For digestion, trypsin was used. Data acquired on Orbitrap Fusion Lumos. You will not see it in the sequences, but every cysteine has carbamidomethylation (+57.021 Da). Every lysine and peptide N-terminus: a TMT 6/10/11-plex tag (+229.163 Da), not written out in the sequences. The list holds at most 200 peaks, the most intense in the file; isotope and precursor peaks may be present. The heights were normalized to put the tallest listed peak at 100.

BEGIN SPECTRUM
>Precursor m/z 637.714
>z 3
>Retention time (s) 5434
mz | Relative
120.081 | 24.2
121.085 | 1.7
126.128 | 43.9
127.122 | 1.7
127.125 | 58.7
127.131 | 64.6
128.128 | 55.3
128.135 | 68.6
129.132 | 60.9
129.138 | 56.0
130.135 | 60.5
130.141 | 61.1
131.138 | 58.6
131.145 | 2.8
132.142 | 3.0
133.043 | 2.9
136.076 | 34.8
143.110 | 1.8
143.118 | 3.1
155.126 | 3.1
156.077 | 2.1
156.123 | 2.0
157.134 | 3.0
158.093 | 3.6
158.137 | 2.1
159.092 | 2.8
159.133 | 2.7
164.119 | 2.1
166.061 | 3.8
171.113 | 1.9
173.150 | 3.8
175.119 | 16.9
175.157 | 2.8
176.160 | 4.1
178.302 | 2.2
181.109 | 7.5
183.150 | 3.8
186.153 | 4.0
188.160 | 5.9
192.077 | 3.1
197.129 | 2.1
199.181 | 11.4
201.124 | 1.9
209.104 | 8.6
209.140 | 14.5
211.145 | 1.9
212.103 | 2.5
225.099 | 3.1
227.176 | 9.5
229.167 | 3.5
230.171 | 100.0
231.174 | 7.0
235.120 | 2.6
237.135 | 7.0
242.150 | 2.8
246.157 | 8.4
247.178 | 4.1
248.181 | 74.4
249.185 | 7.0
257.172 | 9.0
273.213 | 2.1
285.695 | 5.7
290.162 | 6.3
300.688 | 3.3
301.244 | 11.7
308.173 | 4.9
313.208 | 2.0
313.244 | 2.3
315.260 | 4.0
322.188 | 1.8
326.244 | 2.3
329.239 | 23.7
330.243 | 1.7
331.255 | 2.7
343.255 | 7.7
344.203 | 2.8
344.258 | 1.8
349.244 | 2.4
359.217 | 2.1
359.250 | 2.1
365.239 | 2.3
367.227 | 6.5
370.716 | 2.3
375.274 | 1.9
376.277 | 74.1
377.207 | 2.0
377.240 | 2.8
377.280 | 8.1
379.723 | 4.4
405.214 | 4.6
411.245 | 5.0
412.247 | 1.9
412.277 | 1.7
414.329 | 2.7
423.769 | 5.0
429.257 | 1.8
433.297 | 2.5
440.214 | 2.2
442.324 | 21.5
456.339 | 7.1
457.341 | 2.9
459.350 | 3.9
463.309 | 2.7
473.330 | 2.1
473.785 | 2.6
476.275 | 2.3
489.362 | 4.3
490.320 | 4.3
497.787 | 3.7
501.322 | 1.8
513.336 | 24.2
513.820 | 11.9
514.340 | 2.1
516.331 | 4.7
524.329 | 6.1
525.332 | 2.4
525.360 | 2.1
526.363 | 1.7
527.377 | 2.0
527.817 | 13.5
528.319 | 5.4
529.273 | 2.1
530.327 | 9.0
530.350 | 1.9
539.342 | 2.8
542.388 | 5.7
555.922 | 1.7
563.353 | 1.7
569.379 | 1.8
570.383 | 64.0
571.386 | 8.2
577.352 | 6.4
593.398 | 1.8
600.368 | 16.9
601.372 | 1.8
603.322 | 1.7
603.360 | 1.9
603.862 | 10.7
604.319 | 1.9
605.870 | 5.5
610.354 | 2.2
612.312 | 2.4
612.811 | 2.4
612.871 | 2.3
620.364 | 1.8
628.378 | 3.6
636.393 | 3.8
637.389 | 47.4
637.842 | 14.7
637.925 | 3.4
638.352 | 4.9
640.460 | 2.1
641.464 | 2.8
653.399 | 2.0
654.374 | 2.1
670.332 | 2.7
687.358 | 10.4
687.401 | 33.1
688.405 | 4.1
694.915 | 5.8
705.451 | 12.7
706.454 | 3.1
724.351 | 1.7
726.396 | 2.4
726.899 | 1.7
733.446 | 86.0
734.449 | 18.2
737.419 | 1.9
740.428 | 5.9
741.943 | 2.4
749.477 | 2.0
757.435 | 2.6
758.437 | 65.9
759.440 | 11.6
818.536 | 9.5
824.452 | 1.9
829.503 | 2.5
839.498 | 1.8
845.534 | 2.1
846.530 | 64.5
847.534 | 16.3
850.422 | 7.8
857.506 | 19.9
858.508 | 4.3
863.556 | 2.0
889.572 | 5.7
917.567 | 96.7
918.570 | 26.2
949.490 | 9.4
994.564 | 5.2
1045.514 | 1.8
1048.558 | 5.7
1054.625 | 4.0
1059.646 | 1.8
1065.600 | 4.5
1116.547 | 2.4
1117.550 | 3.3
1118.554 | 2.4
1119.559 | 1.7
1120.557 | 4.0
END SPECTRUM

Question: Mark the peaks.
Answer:
376.277	y1+ +K
513.336	y2+ +H
257.172	y2++
600.368	y3+ +S
300.688	y3++
687.401	y4+ +S
344.203	y4++
758.437	y5+ +A
379.723	y5++
857.506	y6+ +V
429.257	y6++
994.564	y7+ +H
497.787	y7++
1065.600	y8+ +A
329.239	b1+ +V
442.324	b2+ +I
570.383	b3+ +Q
733.446	b4+ +Y
846.530	b5+ +L
917.567	b6+ +A
1054.625	b7+ +H
527.817	b7++
577.352	b8++ +V
612.871	b9++ +A
359.250	y1-NH3+
740.428	y5-H2O+
370.716	y5-H2O++
839.498	y6-H2O+
726.396	y11-H2O++
829.503	b5-NH3+
603.862	b9-H2O++
301.244	a1+
414.329	a2+
542.388	a3+
705.451	a4+
818.536	a5+
889.572	a6+
143.118	internal VA-CO
171.113	internal VA
181.109	internal AH-CO
209.104	internal AH
209.140	internal HV-CO
225.099	internal SH
237.135	internal HV
242.150	internal IQ
308.173	internal AHV
322.188	internal LAH
405.214	internal IQY
136.076	Y immonium
230.171	intact tag
126.128	tag reporter
127.122	tag reporter
127.125	tag reporter
127.131	tag reporter
128.128	tag reporter
128.135	tag reporter
129.132	tag reporter
129.138	tag reporter
130.135	tag reporter
130.141	tag reporter
131.138	tag reporter
131.145	tag reporter
132.142	tag reporter isotope
231.174	intact tag isotope
330.243	b1+ isotope
377.280	y1+ isotope
514.340	y2+ isotope
528.319	b7++ isotope
571.386	b3+ isotope
601.372	y3+ isotope
688.405	y4+ isotope
706.454	a4+ isotope
726.899	y11-H2O++ isotope
734.449	b4+ isotope
759.440	y5+ isotope
847.534	b5+ isotope
858.508	y6+ isotope
918.570	b6+ isotope

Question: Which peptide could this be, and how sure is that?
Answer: VIQYLAHVASSHK (confidence 0.99)

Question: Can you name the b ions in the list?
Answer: b1, b2, b3, b4, b5, b6, b7, b8 and b9.